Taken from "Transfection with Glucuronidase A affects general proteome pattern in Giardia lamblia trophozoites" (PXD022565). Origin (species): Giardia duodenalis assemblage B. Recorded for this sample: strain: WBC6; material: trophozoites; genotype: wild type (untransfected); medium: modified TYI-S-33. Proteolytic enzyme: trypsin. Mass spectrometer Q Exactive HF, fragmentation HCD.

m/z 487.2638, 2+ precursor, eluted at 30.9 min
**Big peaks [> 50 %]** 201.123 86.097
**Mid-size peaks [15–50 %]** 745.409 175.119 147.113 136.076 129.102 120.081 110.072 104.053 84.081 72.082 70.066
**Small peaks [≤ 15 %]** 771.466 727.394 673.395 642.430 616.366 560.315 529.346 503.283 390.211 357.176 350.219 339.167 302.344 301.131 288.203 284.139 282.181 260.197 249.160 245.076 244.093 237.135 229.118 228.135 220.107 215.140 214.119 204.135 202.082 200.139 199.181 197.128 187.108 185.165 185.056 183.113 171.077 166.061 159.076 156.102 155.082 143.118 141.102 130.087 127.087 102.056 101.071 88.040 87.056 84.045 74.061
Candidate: DIEINELK 0.99
Modified residues: none
Calculated monoisotopic mass: 972.5128 Da
Cleavages seen: 5 of 7
Measured neutral mass: 972.513 Da
Residues whose order the peaks leave open: D1-I2, N5-E6
Assigned peaks: 84.045 (imm. E-H2O) | 84.081 (imm. K-NH3) | 86.097 (imm. L/I) | 87.056 (imm. N) | 88.040 (a1) | 102.056 (imm. E) | 129.102 (y1-H2O) | 130.087 (y1-NH3) | 147.113 (y1) | 201.123 (a2) | 229.118 (b2) | 260.197 (y2) | 339.167 (int(EIN-H2O)) | 357.176 (int(EIN)) | 503.283 (y4) | 616.366 (y5) | 727.394 (y6-H2O) | 745.409 (y6)